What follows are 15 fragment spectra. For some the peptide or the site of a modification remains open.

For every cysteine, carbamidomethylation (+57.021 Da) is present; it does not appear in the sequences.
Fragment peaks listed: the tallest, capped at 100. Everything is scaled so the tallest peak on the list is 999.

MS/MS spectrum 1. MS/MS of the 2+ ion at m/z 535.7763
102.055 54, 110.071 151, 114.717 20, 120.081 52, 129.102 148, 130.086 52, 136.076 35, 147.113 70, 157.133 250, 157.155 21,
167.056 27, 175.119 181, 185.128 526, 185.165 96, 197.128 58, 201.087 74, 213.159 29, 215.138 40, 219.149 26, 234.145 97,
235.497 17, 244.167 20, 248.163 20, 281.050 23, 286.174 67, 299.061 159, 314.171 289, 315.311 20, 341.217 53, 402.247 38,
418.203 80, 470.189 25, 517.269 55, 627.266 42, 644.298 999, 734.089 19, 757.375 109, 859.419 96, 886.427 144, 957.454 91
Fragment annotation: y1+ +R (175.119), y3+ +QD (418.203), y5+ +PE (644.298), y6+ +I (757.375), y7+ +E (886.427), y8+ +A (957.454), b2+ +IA (185.128), b3+ +E (314.171), y5-NH3+ (627.266), a2+ (157.133), a3+ (286.174), int(AE) (201.087), int(PEQD) (470.189), immonium E (102.055)
Interpretation: IAEIPEQDR (fairly confident)
Theoretical neutral mass: 1069.5404 Da

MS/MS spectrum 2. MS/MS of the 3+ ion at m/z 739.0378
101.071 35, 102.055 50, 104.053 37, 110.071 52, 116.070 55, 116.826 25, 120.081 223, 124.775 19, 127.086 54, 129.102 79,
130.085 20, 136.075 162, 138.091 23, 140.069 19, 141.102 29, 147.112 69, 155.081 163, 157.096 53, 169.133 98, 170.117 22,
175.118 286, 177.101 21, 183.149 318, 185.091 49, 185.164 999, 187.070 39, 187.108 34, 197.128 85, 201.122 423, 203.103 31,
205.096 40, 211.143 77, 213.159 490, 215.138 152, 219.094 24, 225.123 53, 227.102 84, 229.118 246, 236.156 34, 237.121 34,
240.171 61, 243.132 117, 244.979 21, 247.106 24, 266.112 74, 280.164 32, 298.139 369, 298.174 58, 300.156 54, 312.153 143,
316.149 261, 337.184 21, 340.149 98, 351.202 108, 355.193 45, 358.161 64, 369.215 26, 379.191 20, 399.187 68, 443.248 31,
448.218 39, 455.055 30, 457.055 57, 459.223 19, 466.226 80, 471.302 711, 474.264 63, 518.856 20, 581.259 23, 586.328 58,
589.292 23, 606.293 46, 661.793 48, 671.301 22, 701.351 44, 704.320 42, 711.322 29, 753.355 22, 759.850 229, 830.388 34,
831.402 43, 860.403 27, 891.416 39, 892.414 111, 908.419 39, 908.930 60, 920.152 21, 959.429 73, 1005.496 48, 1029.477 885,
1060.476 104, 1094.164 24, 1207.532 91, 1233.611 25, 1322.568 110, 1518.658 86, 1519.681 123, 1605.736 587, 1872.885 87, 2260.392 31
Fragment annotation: y1+ +R (175.118), y4+ +PAK (471.302), y4++ (236.156), y5+ +D (586.328), y6+ +D (701.351), y7+ +E (830.388), y8+ +E (959.429), y9+ +T (1060.476), y10+ +F (1207.532), y11+ +D (1322.568), y11++ (661.793), y12++ +V (711.322), y13++ +P (759.850), y14+ +S (1605.736), y16++ +PI (908.419), y17+ +G (1872.885), b2+ +VL (213.159), a2+ (185.164), int(PIS-H2O) (280.164), int(PIS) (298.174), int(LEG) (300.156), int(PVD) (312.153), int(GPIS) (355.193), int(SPVD) (399.187), int(PVDF) (459.223), immonium E (102.055), immonium F (120.081)
Interpretation: VLEGPISPVDFTEEDDPAKR selected as M+1 (confident)
Theoretical neutral mass: 2213.0852 Da

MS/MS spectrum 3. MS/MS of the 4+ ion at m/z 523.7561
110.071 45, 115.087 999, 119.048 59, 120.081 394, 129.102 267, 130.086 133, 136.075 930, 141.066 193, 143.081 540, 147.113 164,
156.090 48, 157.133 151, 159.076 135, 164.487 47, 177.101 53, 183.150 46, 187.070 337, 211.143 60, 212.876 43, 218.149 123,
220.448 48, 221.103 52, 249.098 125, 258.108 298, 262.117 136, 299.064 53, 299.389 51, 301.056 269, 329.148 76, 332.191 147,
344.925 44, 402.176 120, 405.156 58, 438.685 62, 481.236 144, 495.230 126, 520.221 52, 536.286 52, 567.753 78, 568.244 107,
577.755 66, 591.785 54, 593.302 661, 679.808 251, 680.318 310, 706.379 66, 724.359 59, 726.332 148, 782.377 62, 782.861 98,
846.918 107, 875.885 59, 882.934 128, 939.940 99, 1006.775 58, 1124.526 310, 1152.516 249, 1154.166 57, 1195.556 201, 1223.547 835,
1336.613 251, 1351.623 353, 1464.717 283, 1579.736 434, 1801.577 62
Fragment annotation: no ion series assigned
Interpretation: not identified

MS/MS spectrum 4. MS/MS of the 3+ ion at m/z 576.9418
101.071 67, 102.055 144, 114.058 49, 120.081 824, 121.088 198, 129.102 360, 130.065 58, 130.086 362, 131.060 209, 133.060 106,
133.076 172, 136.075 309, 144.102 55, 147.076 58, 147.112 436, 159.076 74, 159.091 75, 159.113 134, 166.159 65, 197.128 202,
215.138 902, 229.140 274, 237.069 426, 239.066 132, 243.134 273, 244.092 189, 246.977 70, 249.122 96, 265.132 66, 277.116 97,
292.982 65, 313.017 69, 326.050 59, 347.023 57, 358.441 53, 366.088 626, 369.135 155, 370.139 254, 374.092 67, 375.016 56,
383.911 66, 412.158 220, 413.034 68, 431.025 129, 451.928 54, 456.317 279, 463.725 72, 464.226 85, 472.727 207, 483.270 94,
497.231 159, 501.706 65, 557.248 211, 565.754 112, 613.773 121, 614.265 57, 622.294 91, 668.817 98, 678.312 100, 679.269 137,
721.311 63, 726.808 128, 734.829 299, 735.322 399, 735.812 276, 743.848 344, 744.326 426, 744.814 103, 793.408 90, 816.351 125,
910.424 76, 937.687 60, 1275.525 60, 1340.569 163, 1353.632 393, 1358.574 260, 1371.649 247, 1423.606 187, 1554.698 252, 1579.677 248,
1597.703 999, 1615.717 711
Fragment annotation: y1+ +K (147.112), y3++ +GL (159.113), y7+ (793.408), y10++ +AD[Cation:Ca]L (565.754), y11++ +L (622.294), y12+ +Q (1371.649), y13++ +D (743.848), y14+ +E (1615.717), b2+ +IE (243.134), y1-H2O+ (129.102), y1-NH3+ (130.086), y10-NH3++ (557.248), y12-H2O+ (1353.632), y13-H2O++ (734.829), y13-NH3++ (735.322), y14-H2O+ (1597.703), a2+ (215.138), immonium Q (101.071), immonium E (102.055), immonium Y (136.075)
Interpretation: IEDQLADLAQYNGLK + a calcium ion in place of two protons (+37.947 Da) (site open) (fairly confident)

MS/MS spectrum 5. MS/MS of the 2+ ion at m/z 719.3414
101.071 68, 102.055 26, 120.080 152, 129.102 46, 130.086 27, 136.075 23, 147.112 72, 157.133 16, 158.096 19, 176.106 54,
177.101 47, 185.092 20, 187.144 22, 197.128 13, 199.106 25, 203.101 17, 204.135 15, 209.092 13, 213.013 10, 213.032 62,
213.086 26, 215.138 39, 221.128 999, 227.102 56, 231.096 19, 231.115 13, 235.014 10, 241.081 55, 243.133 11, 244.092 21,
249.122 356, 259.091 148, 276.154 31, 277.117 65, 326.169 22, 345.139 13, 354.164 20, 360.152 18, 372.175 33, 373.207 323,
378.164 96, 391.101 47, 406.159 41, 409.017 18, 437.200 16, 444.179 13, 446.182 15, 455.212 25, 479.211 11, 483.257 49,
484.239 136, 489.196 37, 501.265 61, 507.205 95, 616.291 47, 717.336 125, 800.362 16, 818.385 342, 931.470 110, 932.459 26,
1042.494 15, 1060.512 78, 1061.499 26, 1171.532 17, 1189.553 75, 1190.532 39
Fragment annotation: y1+ +K (147.112), y2+ +E (276.154), y3+ +P (373.207), y4+ +Q (501.265), y5+ +D (616.291), y6+ +T (717.336), y7+ +T (818.385), y8+ +I (931.470), y9+ +E (1060.512), y10+ +E (1189.553), b2+ +TF (249.122), b3+ +E (378.164), b4+ +E (507.205), y1-H2O+ (129.102), y1-NH3+ (130.086), y4-H2O+ (483.257), y4-NH3+ (484.239), y9-H2O+ (1042.494), y10-H2O+ (1171.532), b2-H2O+ (231.115), b3-H2O+ (360.152), b4-H2O+ (489.196), a2+ (221.128), a4+ (479.211), int(TT-H2O) (185.092), int(IT-CO) (187.144), int(IT-H2O) (197.128), int(PE-CO) (199.106), int(TT) (203.101), int(PE-H2O) (209.092), int(IT) (215.138), int(PE) (227.102), int(EE-CO) (231.096), int(EE-H2O) (241.081), int(EI) (243.133), int(DQ) (244.092), int(EE) (259.091), int(FE) (277.117), int(TDQ) (345.139), int(EEI-H2O) (354.164), int(EEI) (372.175), int(FEE) (406.159), immonium Q (101.071), immonium E (102.055), immonium F (120.080)
Interpretation: TFEEITTDQPEK (confident)
Theoretical neutral mass: 1436.6671 Da

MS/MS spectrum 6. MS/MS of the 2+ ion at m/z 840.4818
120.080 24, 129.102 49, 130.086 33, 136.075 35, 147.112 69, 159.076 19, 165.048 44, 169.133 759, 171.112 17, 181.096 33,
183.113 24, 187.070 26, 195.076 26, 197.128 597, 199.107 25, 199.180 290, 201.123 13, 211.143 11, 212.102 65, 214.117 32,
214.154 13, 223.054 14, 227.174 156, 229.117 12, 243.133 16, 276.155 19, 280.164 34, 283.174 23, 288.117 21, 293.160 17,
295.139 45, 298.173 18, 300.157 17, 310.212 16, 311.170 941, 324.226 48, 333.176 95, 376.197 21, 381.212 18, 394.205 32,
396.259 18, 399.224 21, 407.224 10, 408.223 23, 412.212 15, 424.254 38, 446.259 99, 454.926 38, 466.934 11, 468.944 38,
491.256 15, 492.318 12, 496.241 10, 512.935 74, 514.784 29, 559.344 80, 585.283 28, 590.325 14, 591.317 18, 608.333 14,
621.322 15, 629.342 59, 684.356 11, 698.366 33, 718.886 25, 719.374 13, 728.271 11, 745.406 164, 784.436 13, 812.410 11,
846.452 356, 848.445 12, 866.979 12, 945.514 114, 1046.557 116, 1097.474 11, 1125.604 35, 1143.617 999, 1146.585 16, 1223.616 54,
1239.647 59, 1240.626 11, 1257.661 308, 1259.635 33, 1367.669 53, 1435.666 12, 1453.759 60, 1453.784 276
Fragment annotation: y1+ +K (147.112), y2+ +E (276.155), y3+ +G (333.176), y4+ +L (446.259), y5+ +I (559.344), y8+ +SGE[Methyl] (846.452), y9+ +V (945.514), y10+ +T (1046.557), y11+ +P (1143.617), y12+ +N (1257.661), y12++ (629.342), y14+ +PV (1453.784), b2+ +II (227.174), b3+ +P (324.226), y1-H2O+ (129.102), y1-NH3+ (130.086), y10-H2O++ (514.784), y11-H2O+ (1125.604), y12-H2O+ (1239.647), y12-NH3+ (1240.626), y14-NH3++ (718.886), a2+ (199.180), int(GE-CO) (159.076), int(PV-CO) (169.133), int(LG) (171.112), int(PT-H2O) (181.096), int(TV-H2O) (183.113), int(GE) (187.070), int(PV) (197.128), int(PT) (199.107), int(TV) (201.123), int(IP) (211.143), int(NP) (212.102), int(VN) (214.117), int(PTV-H2O) (280.164), int(SGE[Methyl]) (288.117), int(PTV) (298.173), int(IPV) (310.212), int(PVN) (311.170), int(PVNP) (408.223), int(IPVN) (424.254), int(PTVSGE[Methyl]) (585.283)
Interpretation: IIPVNPTVSGE[Methyl]ILGEK (doubtful)

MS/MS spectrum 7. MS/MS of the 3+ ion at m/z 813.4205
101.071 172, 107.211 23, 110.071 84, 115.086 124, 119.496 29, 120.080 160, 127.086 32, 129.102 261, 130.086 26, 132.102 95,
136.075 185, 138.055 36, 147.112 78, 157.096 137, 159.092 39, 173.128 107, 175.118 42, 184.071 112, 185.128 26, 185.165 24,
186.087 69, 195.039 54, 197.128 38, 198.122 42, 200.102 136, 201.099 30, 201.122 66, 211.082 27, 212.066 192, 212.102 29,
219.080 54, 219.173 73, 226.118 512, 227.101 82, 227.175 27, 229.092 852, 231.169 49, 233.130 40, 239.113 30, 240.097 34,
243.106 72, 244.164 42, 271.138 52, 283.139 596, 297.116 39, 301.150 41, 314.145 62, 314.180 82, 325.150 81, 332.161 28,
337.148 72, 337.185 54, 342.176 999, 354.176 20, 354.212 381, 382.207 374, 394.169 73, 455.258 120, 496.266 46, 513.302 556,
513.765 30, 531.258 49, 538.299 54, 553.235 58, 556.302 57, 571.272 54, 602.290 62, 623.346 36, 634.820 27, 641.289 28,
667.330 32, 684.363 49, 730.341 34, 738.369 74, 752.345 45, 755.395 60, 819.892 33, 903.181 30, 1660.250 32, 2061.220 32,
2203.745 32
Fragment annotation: y1+ +L (132.102), y2+ +V (231.169), y5+ +PQG (513.302), b2+ +NN (229.092), b3+ +I (342.176), b4+ +L (455.258), b5+ +T (556.302), b6+ +Q (684.363), b7+ +A (755.395), y5-NH3+ (496.266), b2-H2O+ (211.082), b2-NH3+ (212.066), b3-NH3+ (325.150), b5-H2O+ (538.299), b6-NH3+ (667.330), b7-NH3+ (738.369), a2+ (201.099), a3+ (314.180), int(QAA) (271.138), int(PQG) (283.139), int(TQA) (301.150), int(QAN) (314.145), int(AM[Oxidation]L) (332.161), int(QQP) (354.176), int(PQGV) (382.207), immonium Q (101.071)
Interpretation: NNILTQAAQAM[Oxidation]LAQANQQPQGVL (fairly confident)
Theoretical neutral mass: 2437.2384 Da

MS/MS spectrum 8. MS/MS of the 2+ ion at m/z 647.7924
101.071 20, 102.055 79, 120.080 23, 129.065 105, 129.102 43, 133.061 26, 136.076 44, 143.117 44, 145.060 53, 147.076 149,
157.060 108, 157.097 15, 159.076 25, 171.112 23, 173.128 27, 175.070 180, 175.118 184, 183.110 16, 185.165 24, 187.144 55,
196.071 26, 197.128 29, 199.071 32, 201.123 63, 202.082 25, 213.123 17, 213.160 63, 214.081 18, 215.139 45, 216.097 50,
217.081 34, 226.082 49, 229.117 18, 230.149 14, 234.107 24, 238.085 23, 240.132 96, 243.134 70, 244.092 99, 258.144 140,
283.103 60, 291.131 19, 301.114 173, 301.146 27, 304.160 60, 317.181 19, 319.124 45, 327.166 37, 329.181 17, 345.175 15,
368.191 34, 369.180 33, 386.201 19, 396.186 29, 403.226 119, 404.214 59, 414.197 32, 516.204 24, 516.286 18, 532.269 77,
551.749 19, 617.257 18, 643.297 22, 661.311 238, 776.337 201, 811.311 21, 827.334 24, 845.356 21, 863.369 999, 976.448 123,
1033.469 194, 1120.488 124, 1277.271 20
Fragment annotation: y1+ +R (175.118), y3+ +ID (403.226), y4+ +E (532.269), y5+ +E (661.311), y6+ +D (776.337), y7+ +S (863.369), y8+ +L (976.448), y9+ +G (1033.469), b2+ +SS (175.070), b4+ +SG (319.124), y3-NH3+ (386.201), y5-H2O+ (643.297), y7-H2O+ (845.356), y10-H2O++ (551.749), b2-H2O+ (157.060), b3-H2O+ (244.092), b4-H2O+ (301.114), b5-H2O+ (414.197), a2+ (147.076), a3+ (234.107), a4+ (291.131), int(GL-CO) (143.117), int(SG) (145.060), int(GL) (171.112), int(LS-CO) (173.128), int(LS-H2O) (183.110), int(LS) (201.123), int(EI-CO) (215.139), int(ID) (229.117), int(SGL-H2O) (240.132), int(EI) (243.134), int(SGL) (258.144), int(SSGL) (345.175), immonium E (102.055)
Interpretation: SSSGLSDEEIDR (confident)
Theoretical neutral mass: 1293.5685 Da

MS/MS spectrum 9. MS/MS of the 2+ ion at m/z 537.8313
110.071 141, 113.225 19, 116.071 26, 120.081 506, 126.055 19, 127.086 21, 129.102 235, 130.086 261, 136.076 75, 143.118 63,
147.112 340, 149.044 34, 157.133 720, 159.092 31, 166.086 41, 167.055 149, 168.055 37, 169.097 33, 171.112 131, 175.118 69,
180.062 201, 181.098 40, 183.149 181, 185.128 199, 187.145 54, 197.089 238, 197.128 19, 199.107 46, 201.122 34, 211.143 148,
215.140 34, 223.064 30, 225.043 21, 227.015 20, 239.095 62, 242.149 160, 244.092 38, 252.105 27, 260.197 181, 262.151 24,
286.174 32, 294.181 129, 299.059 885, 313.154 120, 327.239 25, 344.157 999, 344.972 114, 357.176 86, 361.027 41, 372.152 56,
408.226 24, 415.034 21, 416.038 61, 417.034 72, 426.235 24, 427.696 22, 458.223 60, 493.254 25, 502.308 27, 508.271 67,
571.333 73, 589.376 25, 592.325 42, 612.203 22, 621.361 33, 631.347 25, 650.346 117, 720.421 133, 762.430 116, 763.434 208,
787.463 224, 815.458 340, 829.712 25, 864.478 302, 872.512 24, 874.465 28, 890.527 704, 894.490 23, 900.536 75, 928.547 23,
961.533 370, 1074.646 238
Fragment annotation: y1+ +K (147.112), y2+ +L (260.197), y4+ +PE[Cation:Na] (508.271), y5+ +I (621.361), y6+ +V (720.421), y8+ +GL (890.527), y9++ +I (502.308), b2+ +AI (185.128), b3+ +G (242.149), b8+ (815.458), b9+ +L (928.547), y1-H2O+ (129.102), y1-NH3+ (130.086), y8-H2O+ (872.512), a2+ (157.133), a8+ (787.463), parent+ (1074.646)
Interpretation: AIGLVIPELK + a sodium ion in place of a proton (+21.982 Da) (site open) (fairly confident)

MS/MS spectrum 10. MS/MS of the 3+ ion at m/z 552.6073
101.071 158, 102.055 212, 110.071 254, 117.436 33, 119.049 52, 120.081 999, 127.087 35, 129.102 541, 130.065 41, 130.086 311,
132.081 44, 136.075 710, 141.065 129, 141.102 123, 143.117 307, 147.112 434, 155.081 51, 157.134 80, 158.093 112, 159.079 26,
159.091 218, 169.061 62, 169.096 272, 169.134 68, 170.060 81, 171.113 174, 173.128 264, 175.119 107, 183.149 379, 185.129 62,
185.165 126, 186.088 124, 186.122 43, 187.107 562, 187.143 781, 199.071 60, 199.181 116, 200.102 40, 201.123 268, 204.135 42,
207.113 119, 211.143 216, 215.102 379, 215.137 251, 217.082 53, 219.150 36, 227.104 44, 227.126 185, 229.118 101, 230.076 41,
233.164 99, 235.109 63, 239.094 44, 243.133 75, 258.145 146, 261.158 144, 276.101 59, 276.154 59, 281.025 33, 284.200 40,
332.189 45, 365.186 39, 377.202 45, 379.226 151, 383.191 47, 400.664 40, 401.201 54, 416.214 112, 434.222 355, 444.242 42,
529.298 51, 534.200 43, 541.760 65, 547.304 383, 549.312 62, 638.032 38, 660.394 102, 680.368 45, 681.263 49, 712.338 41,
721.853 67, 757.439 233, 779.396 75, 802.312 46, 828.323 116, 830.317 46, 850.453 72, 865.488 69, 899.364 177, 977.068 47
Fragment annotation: y1+ +K (147.112), y2+ +E (276.154), y3+ +T (377.202), y4+ +G (434.222), y5+ +I (547.304), y6+ +I (660.394), y7+ +P (757.439), y7++ (379.226), b2+ +VD (215.102), b6+ (681.263), b7+ +F (828.323), b8+ +A (899.364), y1-H2O+ (129.102), y1-NH3+ (130.086), y2-H2O+ (258.145), y2-NH3++ (130.065), y4-H2O+ (416.214), y5-H2O+ (529.298), a2+ (187.107), int(IGTE) (401.201), immonium E (102.055), immonium F (120.081)
Interpretation: VDVESEFAPIIGTEK plus a sodium ion in place of a proton (+21.982 Da), site not determined (fairly confident)

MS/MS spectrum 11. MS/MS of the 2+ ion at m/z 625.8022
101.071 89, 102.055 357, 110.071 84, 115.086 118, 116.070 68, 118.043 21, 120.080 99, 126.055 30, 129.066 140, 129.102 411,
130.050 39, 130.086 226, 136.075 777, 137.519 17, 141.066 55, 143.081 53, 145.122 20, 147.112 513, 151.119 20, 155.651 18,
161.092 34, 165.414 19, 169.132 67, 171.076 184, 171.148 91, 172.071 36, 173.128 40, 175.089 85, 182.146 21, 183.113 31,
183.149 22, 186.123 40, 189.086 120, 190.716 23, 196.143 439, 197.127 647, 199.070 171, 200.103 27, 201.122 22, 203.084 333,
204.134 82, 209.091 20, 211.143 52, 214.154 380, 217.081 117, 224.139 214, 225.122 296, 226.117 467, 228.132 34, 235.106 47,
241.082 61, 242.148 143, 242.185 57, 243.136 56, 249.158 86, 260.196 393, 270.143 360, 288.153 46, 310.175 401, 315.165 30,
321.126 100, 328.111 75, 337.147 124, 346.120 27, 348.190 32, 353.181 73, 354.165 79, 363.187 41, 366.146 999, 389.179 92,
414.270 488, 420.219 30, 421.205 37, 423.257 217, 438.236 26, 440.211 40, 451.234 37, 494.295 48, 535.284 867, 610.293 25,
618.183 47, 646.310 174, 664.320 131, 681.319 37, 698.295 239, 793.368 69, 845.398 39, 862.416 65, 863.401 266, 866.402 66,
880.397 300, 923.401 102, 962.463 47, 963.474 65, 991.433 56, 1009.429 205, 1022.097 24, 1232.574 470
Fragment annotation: y1+ +K (147.112), y2+ +Y (310.175), y3+ +Q (438.236), y4+ +P (535.284), y5+ +E (664.320), y6+ +E (793.368), y7+ +S (880.397), y8+ +E (1009.429), b2+ +QL (242.148), y1-H2O+ (129.102), y1-NH3+ (130.086), y3-H2O+ (420.219), y3-NH3+ (421.205), y5-H2O+ (646.310), y8-H2O+ (991.433), b2-H2O+ (224.139), b2-NH3+ (225.122), b3-H2O+ (353.181), b3-NH3+ (354.165), b4-H2O+ (440.211), b6-H2O+ (698.295), b8-H2O+ (923.401), a1+ (101.071), a2+ (214.154), int(ESE-H2O) (328.111), int(ESE) (346.120), int(PQY) (389.179), immonium E (102.055), immonium Y (136.075)
Interpretation: QLESEEPQYK (fairly confident)
Theoretical neutral mass: 1249.5826 Da

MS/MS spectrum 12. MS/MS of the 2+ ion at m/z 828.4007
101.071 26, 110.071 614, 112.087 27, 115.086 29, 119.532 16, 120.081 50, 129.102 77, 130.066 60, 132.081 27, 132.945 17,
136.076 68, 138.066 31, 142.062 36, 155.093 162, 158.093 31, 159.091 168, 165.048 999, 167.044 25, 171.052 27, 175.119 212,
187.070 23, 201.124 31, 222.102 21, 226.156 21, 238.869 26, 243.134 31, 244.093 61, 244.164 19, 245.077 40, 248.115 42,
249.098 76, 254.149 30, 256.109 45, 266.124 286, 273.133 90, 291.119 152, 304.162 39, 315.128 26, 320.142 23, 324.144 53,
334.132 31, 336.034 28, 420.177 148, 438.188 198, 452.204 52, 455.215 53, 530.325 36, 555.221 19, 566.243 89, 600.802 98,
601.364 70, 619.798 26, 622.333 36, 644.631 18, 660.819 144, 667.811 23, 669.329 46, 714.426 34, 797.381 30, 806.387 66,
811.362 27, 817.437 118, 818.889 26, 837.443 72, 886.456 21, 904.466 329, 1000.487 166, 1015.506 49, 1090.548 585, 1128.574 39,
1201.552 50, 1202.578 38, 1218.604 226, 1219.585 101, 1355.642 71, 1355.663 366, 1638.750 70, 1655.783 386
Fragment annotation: no ion series assigned
Interpretation: no confident match

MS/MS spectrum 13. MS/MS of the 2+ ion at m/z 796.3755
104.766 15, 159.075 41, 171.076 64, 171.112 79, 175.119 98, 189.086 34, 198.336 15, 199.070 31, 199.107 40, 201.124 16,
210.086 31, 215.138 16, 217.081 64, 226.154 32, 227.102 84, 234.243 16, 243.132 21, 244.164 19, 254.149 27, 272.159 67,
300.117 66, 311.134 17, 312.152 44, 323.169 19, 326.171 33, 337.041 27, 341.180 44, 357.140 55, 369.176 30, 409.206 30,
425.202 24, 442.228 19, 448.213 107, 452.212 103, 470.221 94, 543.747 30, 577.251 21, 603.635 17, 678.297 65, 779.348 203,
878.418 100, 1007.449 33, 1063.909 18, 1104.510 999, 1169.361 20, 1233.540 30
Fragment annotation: y1+ +R (175.119), y4+ +GTN[Deamidated] (448.213), y5+ +E (577.251), y6+ +T (678.297), y7+ +T (779.348), y8+ +V (878.418), y9+ +E (1007.449), y10+ +P (1104.510), y11+ +E (1233.540), b2+ +LG (171.112), b3+ +T (272.159), y10-H2O++ (543.747), b3-H2O+ (254.149), b4-H2O+ (341.180), b5-H2O+ (470.221), a3+ (244.164), int(GT) (159.075), int(TS-H2O) (171.076), int(TS) (189.086), int(SE-H2O) (199.070), int(EP-CO) (199.107), int(VT) (201.124), int(SE) (217.081), int(EP) (227.102), int(PEV) (326.171)
Interpretation: LGTSEPEVTTEGTN[Deamidated]R (fairly confident)
Theoretical neutral mass: 1590.7373 Da

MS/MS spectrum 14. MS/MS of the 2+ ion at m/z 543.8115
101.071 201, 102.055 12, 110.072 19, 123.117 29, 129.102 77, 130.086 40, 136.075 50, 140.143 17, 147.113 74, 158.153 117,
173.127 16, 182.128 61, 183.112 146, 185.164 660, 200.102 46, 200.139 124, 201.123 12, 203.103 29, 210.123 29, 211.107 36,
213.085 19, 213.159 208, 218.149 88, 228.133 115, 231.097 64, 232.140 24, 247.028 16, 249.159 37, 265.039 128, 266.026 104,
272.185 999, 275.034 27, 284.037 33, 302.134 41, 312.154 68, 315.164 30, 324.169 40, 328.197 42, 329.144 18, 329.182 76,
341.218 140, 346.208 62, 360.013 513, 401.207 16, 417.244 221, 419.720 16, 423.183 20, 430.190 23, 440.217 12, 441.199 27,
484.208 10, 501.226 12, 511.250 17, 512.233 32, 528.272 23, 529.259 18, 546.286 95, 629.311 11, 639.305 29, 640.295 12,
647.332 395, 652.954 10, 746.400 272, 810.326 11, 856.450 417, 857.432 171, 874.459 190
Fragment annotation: no ion series assigned
Interpretation: no confident match

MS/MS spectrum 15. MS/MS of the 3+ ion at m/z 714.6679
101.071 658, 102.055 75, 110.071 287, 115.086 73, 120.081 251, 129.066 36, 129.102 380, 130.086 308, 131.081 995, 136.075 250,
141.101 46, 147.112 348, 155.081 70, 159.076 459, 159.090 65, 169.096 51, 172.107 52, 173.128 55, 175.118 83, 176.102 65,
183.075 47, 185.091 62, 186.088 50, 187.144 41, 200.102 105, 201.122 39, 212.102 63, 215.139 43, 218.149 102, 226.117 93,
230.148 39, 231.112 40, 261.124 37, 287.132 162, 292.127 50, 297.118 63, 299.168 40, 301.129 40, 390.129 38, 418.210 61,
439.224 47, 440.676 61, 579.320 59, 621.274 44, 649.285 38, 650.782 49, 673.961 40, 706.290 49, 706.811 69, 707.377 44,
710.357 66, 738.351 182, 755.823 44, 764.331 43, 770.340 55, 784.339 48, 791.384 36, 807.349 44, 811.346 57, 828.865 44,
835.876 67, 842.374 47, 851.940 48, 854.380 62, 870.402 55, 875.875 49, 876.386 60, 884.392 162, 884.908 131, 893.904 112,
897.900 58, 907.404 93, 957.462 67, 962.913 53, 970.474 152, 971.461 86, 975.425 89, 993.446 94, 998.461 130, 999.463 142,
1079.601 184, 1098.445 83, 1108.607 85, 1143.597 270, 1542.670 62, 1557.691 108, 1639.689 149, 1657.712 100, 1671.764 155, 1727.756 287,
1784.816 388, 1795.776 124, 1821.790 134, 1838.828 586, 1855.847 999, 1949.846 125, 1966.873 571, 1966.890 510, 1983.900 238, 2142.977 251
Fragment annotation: no ion series assigned
Interpretation: unknown

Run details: Protease: trypsin. The experiment used Q Exactive as its mass spectrometer. Fragment peaks have been charge-reduced to 1+ wherever their charge could be determined.